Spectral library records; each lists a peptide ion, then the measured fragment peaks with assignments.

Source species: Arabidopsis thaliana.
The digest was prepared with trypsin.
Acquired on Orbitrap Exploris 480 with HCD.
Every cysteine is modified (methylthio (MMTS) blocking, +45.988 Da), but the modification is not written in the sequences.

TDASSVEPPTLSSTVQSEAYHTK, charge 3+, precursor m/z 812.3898
159.077 3 AS internal
159.113 3 SV-CO internal
171.077 5
171.113 4 PT-CO internal
181.098 5 PT-H2O internal
187.108 4 SV internal
189.087 6 a2
199.108 6 PT internal
217.083 35 b2
227.296 13
228.099 4
248.161 5 y2
256.130 4
288.120 15 b3
296.162 3 PPT internal
316.152 3 SVE internal
327.168 3
330.130 4
357.142 6 b4-H2O
367.210 3 y3-H2O
375.153 5 b4
385.173 3
385.221 9 y3
389.183 3
407.194 3
409.247 3 PPTL internal
426.165 4
444.175 5 b5-H2O
456.211 3
462.186 3 b5
496.278 3 PPTLS internal
502.268 4
525.232 4
533.259 3
543.242 5 b6-H2O
548.283 5 y4
607.312 3
619.321 4 y5
672.285 5 b7-H2O
690.298 4 b7
748.365 3 y6
749.867 3
750.367 4
800.388 3
800.891 3
824.915 7 y15(2+)
835.397 11 y7
855.430 4
864.436 13 y16-H2O(2+)
873.442 100 y16(2+)
911.480 3
928.961 5 y17-H2O(2+)
937.966 3 y17(2+)
946.429 5 y8-NH3
963.458 11 y8
1062.522 7 y9
1163.571 5 y10
1250.605 7 y11
1319.632 3 y12-H2O
1337.638 16 y12
1450.722 3 y13
1551.778 3 y14
1648.816 8 y15
1745.869 5 y16
Est. probability: 0.99

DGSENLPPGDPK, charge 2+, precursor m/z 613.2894
129.103 4 y1-H2O
145.061 3 a2
147.113 3 y1
173.056 6 b2
185.056 2
189.088 1 SE-CO internal
199.072 4 SE-H2O internal
200.140 2 NL-CO internal
214.083 2
217.083 3 SE internal
224.067 1
226.083 1 EN-H2O internal
226.156 4 y2-H2O
227.296 3
228.135 2 NL internal
232.094 3 a3
242.078 8 b3-H2O
244.094 3 EN internal
244.166 31 y2
256.094 1
260.089 7 b3
270.110 3 PGD internal
313.115 2 SEN-H2O internal
328.151 2
331.126 4 SEN internal
343.125 1
353.111 3
367.162 57 PPGD internal
371.121 7 b4-H2O
389.132 2 b4
416.215 3 y4
439.184 1
440.142 3
450.128 2
457.195 1
458.154 3
467.154 1
468.137 5
480.247 3
482.225 4
485.164 4 b5-H2O
486.147 5 b5-NH3
501.231 1
503.174 5 b5
513.268 15 y5
523.251 1
535.216 1
553.227 3
563.210 2
570.257 1
571.237 5
581.222 4
588.263 2 a6
592.311 7 y6-H2O
594.291 1
598.249 3 b6-H2O
599.232 5 b6-NH3
610.321 100 y6
616.259 11 b6
723.405 7 y7
837.450 7 y8
926.438 1
966.492 2 y9
Est. probability: 0.99

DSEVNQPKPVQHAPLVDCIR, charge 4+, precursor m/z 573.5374
129.103 24
130.050 16
130.087 9
147.113 24
157.061 6
157.134 76
173.093 7
175.072 35 a2
175.120 10 y1
183.150 7
185.056 9 b2-H2O
185.129 91
197.129 8
201.088 14
201.125 6
203.067 15 b2
211.145 6
214.119 7
215.139 11
225.124 6
226.156 7
227.296 15
243.111 7
243.134 10
258.146 11
260.198 6
275.172 16
314.099 11 b3-H2O
314.172 35
388.256 10
431.221 17 y7(2+)
437.201 7 y3
459.294 12
460.296 14
514.785 8
538.276 22
550.342 8
552.229 8 y4
588.337 11
589.339 18
651.297 15 y5
697.364 9 y12(2+)
705.318 8
717.380 20
718.383 40
719.386 49
758.442 7
764.383 8 y6
809.932 7 y14(2+)
818.408 6
819.411 8
830.466 10
831.467 35
832.470 48
861.435 92 y7
932.474 15 y8
943.504 15
959.510 8
960.509 34
961.513 100
978.491 6
1020.540 6
1031.547 15
1032.551 63
Est. probability: 0.99

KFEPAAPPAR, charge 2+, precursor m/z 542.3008
120.081 4 imm. F
129.103 55
130.087 5
143.119 3
147.113 4
151.709 3
171.114 3
172.376 2
175.120 8 y1
190.786 2
204.032 2
213.124 8
216.098 4
218.151 9
220.636 2
227.298 24
231.150 6
240.136 4 PAA internal
249.125 3 FE-CO internal
252.135 6
258.161 4 b2-H2O
259.145 4 b2-NH3
270.463 3
276.172 7 b2
277.119 4 FE internal
301.188 18
340.199 6 y7(2+)
359.208 6
362.157 3
363.713 3
370.175 3
377.219 3 a3
387.203 14 b3-H2O
389.194 3
391.105 3
405.213 17 b3
416.048 2
423.237 12 y4-NH3
440.262 25 y4
446.262 6
506.200 4
511.300 8 y5
545.333 4
577.240 3
582.337 7 y6
595.252 4
616.367 9
644.340 3 b6
679.390 100 y7
705.293 3
727.403 4
790.427 5 y8-H2O
794.338 4
808.433 36 y8
831.470 3
955.501 30 y9
1047.228 3
Est. probability: 0.99

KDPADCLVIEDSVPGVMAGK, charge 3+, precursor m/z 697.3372
120.081 7
122.010 6
129.103 12 y1-H2O
136.076 6
147.113 5 y1
155.082 5 PG internal
185.166 3
189.041 6
204.135 7 y2
215.140 6 IE-CO internal
227.067 4
227.103 5 b2-NH3
227.300 8
243.135 8 IE internal
254.151 13 VPG internal
272.115 3
275.172 7 y3
276.168 11
284.125 7 DPA internal
296.090 5
296.125 4
314.100 6
330.182 18 y7(2+)
358.162 5 IED internal
385.193 6 PGVM internal
402.225 8
406.213 12 y4
428.234 5
456.228 10 PGVMA internal
527.247 5 b5
531.260 4
546.207 6 PADCL internal
562.305 7 y6
641.346 5
645.274 9 PADCLV internal
659.356 100 y7
667.343 8
676.244 10 b6
721.137 4
727.375 3
739.154 3
755.369 14
758.428 5 y8
775.363 7
780.425 7
789.329 28 b7
845.463 5 y9
846.393 3
851.241 5
852.239 7
860.405 3 a8
888.398 46 b8
908.484 6
944.318 4
960.486 11 y10
963.440 6 b19-H2O(2+)
964.446 8
965.320 4
995.396 4
996.396 6
1001.482 17 b9
1050.488 3
1089.529 8 y11
1314.573 8 b12-H2O
Est. probability: 0.99